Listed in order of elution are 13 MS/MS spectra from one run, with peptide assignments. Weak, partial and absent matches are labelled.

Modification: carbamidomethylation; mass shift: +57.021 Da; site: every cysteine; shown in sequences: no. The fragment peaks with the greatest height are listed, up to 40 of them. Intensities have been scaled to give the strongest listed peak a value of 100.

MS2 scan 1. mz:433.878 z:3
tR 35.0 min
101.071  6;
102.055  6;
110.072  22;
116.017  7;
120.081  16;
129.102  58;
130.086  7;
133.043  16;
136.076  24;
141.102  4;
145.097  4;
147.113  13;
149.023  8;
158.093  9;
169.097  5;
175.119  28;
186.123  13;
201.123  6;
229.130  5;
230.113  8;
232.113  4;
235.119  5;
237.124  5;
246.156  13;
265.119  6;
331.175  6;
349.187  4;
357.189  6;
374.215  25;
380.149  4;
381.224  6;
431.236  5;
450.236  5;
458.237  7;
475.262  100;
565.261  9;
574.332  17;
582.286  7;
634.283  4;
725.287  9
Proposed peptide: GKYTDCVTQAR with an M+1 precursor, probability 0.99
Cleavages seen: 9 of 10; Observed mass: 1298.612 Da (M+1 peak)
What each peak is:
101.071	imm Q
133.043	imm C(cam)
136.076	imm Y
158.093	y1-17
169.097	b2-17
175.119	y1
186.123	b2
201.123	internal VT
229.130	y2-17
230.113	internal TQ
237.124	internal YT-28
246.156	y2
265.119	internal YT
331.175	b3-18
349.187	b3
357.189	y3-17
374.215	y3
450.236	b4
458.237	y4-17
475.262	y4
565.261	b5
574.332	y5
725.287	b6

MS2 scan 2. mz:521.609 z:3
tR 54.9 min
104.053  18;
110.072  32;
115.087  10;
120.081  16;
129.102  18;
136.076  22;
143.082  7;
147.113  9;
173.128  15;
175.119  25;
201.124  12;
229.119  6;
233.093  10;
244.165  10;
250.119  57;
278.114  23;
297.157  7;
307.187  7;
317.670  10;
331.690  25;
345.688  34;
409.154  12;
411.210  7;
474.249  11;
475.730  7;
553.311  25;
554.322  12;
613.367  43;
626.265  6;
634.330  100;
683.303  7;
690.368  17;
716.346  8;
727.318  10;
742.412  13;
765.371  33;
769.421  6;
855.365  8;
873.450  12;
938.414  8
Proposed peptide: GRPIEHMEPEVLR, probability 0.90
Cleavages seen: 5 of 12; Observed mass: 1561.805 Da
What each peak is:
104.053	imm M
110.072	imm H
175.119	y1
307.187	y5^2+
345.688	b6^2+
411.210	b7^2+
475.730	b8^2+
553.311	b5
613.367	y5
690.368	b6
742.412	y6
873.450	y7

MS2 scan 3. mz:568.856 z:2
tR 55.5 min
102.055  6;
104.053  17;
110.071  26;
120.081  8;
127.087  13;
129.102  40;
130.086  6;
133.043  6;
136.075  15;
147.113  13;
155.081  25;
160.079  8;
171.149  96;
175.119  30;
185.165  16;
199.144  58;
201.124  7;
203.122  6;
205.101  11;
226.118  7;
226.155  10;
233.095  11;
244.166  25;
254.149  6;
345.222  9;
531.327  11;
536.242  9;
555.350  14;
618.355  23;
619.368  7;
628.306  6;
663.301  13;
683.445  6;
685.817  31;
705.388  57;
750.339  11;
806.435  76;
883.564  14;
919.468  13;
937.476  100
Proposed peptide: GPVSIKPLTPK, probability 0.99
Cleavages seen: 6 of 10; Observed mass: 1135.697 Da
What each peak is:
127.087	a2
129.102	y1-18
130.086	y1-17
147.113	y1
155.081	b2
226.155	a3
244.166	y2
254.149	b3
555.350	y5
683.445	y6
883.564	y8

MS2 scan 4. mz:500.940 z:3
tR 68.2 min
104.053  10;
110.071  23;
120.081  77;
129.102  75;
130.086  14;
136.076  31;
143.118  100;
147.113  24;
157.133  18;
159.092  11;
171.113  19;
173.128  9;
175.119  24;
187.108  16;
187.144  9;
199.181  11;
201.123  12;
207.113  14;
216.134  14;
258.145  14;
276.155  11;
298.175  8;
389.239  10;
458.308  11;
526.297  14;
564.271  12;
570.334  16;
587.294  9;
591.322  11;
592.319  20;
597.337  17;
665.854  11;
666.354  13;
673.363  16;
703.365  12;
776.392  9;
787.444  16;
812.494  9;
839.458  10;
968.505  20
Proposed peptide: GLFSKEE[+14.0157]VAHIEK, probability 0.80; GLFSKE[+14.0157]EVAHIEK, probability 0.05
Observed mass: 1499.798 Da
What each peak is (top candidate):
110.071	imm H
120.081	imm F
129.102	y1-18
130.086	y1-17
143.118	a2
147.113	y1
171.113	b2
216.134	internal SK
258.145	y2-18
276.155	y2
389.239	y3
526.297	y4
592.319	y10^2+
597.337	y5
665.854	y11^2+
666.354	y11^2+ M+1
839.458	y7
968.505	y8

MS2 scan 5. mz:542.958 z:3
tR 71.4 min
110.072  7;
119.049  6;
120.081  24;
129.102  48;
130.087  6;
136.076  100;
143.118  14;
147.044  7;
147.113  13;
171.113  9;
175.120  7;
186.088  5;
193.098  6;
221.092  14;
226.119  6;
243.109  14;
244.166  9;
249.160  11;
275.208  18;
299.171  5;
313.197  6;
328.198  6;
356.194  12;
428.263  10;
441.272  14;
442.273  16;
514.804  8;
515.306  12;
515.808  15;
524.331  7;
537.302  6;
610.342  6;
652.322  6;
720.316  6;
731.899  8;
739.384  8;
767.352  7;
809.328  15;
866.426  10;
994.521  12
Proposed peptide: YGANLIKVDDFDKK with an M+1 precursor, probability 0.99
Cleavages seen: 9 of 13; Observed mass: 1625.852 Da (M+1 peak)
What each peak is:
120.081	imm F
129.102	y1-18
130.087	y1-17
136.076	imm Y
147.113	y1
186.088	internal AN
193.098	a2
221.092	b2
243.109	internal GAN
275.208	y2
299.171	internal ANL
356.194	internal GANL
537.302	y4
652.322	y5
731.899	y13^2+
767.352	y6
866.426	y7
994.521	y8

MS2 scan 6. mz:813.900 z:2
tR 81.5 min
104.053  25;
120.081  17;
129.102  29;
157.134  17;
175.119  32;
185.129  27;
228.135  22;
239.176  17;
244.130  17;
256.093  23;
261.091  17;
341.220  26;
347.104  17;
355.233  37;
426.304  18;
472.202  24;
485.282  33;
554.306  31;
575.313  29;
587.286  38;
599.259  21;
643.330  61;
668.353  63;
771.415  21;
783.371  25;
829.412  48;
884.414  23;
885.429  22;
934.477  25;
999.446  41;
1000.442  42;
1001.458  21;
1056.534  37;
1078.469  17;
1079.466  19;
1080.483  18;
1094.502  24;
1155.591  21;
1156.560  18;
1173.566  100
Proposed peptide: PSTADVNIWPHAYR, probability 0.85
Cleavages seen: 5 of 13; Observed mass: 1625.785 Da
What each peak is:
175.119	y1
472.202	b5
643.330	y5
829.412	y6
1056.534	y8

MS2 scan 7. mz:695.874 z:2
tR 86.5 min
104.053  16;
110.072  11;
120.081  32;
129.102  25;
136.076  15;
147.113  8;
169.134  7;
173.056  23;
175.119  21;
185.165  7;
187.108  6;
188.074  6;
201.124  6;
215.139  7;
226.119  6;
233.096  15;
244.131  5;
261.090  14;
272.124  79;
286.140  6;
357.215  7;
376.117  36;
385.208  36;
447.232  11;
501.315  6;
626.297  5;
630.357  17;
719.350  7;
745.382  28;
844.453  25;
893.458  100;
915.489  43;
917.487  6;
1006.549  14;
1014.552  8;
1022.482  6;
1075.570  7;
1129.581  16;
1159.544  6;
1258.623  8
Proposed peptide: [+43.0058]-EVIIPVAAQHDR, probability 0.90
Cleavages seen: 6 of 11; Observed mass: 1389.733 Da
What each peak is:
110.072	imm H
173.056	b1
175.119	y1
244.131	a2
272.124	b2
357.215	a3
385.208	b3
447.232	y8^2+
626.297	y5
893.458	y8
1006.549	y9

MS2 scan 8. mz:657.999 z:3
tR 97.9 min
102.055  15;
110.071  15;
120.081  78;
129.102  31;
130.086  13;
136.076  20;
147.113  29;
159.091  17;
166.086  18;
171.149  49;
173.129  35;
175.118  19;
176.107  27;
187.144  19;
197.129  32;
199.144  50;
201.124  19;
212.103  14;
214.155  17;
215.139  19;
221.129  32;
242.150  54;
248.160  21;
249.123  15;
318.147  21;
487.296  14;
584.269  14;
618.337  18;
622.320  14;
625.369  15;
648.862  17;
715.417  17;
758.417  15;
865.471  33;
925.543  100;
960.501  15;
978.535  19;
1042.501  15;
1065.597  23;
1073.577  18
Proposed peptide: VVFPNGSIDPWHAM[+15.9949]GVTK with an M+1 precursor, probability 0.80
Observed mass: 1970.975 Da (M+1 peak)
What each peak is:
110.071	imm H
120.081	imm F
129.102	y1-18
130.086	y1-17
147.113	y1
159.091	imm W
171.149	a2
199.144	b2
248.160	y2
584.269	internal PNGSID
622.320	y6
1042.501	y9

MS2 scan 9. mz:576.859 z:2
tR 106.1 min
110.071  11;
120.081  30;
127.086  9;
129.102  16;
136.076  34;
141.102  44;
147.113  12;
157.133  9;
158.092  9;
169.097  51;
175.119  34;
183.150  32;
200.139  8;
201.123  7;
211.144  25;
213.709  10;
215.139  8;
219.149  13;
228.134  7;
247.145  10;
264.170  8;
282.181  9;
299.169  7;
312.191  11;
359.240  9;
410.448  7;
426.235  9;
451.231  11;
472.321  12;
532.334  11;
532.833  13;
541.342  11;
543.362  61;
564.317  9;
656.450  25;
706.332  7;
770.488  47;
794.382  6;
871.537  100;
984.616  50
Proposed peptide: APLTNIALALR, probability 0.99
Cleavages seen: 9 of 10; Observed mass: 1151.703 Da
What each peak is:
141.102	a2
158.092	y1-17
169.097	b2
175.119	y1
183.150	internal PL-28
200.139	internal NI-28
211.144	internal PL
215.139	internal LT
228.134	internal NI
264.170	b3-18
282.181	b3
299.169	internal NIA
312.191	internal PLT
359.240	y3
426.235	internal PLTN
472.321	y4
532.334	y10-18^2+
532.833	y10-18^2+ M+1
541.342	y10^2+
543.362	y5
656.450	y6
770.488	y7
871.537	y8
984.616	y9

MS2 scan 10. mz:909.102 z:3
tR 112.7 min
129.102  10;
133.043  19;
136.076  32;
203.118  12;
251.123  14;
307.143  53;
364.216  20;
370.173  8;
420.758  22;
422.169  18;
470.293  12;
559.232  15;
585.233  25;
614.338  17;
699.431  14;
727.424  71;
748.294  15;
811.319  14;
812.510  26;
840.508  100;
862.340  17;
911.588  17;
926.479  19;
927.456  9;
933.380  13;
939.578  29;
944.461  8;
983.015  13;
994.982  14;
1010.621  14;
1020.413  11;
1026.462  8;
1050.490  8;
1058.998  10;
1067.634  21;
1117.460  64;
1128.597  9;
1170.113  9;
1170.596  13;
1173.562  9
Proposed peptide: FMTDLKTNSMFYTDANGREIITR with an M+1 precursor, probability 0.35; FMTDLKTNSMFYTDAN[+0.9840]GREIITR, probability 0.20
Observed mass: 2724.284 Da (M+1 peak)
What each peak is (top candidate):
136.076	imm Y
251.123	a2
944.461	y16^2+
994.982	y17^2+

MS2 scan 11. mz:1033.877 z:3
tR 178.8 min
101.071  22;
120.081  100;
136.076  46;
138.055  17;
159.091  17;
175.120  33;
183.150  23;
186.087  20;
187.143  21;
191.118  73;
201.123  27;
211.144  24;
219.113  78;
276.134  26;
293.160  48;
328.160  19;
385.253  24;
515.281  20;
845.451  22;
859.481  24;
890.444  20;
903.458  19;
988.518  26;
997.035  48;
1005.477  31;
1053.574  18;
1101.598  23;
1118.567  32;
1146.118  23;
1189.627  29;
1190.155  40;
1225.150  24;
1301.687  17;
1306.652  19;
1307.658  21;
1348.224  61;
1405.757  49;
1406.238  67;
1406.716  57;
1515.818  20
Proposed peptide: AFGQPILNNQTVHYTLAELETEVELLR with an M+1 precursor, probability 0.90
Cleavages seen: 10 of 26; Observed mass: 3098.609 Da (M+1 peak)
What each peak is:
101.071	imm Q
120.081	imm F
136.076	imm Y
175.120	y1
183.150	internal PI-28
186.087	internal GQ
191.118	a2
201.123	internal TV
211.144	internal PI
219.113	b2
276.134	b3
859.481	y7
988.518	y8
1101.598	y9
1301.687	y11
1348.224	y23^2+
1406.238	b25^2+
1515.818	y13

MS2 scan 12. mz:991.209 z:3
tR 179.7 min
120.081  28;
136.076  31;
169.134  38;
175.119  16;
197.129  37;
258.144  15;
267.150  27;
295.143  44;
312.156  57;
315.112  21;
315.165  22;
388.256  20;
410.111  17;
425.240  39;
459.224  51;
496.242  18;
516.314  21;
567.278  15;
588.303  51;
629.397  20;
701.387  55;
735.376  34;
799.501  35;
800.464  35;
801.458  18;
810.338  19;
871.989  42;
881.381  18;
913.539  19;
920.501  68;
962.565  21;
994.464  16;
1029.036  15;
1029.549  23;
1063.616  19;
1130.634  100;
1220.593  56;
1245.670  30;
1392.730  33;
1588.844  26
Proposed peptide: VIPVDIYIPGCPPTAEALTYGILQLQK with an M+2 precursor, probability 0.90
Cleavages seen: 9 of 26; Observed mass: 2970.605 Da (M+2 peak)
What each peak is:
136.076	imm Y
258.144	y2-17
312.156	internal PVD
315.112	internal PGC
388.256	y3
425.240	internal IPVD
496.242	internal PPTAE
516.314	y4
567.278	internal PPTAEA
588.303	internal PVDIY
629.397	y5
701.387	internal PVDIYI
799.501	y7
800.464	b7
871.989	y16^2+
913.539	b8
962.565	y8
1029.036	y19^2+
1063.616	y9

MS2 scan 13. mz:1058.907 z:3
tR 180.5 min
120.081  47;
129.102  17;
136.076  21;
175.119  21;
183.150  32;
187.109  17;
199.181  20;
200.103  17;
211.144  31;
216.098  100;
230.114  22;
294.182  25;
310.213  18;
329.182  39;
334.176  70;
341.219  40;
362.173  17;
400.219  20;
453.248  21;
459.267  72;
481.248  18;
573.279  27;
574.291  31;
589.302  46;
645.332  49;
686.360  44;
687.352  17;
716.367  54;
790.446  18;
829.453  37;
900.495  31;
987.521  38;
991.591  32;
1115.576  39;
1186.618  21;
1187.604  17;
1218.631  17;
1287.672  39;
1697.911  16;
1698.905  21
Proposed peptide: SVFFPIVPASLGM[+15.9949]IPLTVTAQSALAADGVQR with an M+2 precursor, probability 0.80; SVFFPIVP[+15.9949]ASLGMIPLTVTAQSALAADGVQR with an M+2 precursor, probability 0.15
Observed mass: 3173.699 Da (M+2 peak)
What each peak is (top candidate):
120.081	imm F
175.119	y1
183.150	internal PI-28
187.109	b2
200.103	internal AQ
211.144	internal PI
216.098	internal QS
310.213	internal PIV
329.182	internal ASLG
334.176	b3
400.219	internal VTAQ
453.248	a4
459.267	y4
481.248	b4
574.291	y5
645.332	y6
716.367	y7
790.446	b7
829.453	y8
900.495	y9
987.521	y10
1115.576	y11
1186.618	y12
1287.672	y13
1697.911	y17
1698.905	y17 M+1

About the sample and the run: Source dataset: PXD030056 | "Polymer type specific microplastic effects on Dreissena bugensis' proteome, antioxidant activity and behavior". Source species: Dreissena rostriformis bugensis. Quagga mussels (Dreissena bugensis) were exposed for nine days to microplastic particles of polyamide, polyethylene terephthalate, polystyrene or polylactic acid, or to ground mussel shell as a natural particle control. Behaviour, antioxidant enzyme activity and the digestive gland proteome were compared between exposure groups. Sample details: material: digestive gland. The protein sample was treated with trypsin for digestion. The instrument used was Q Exactive HF-X.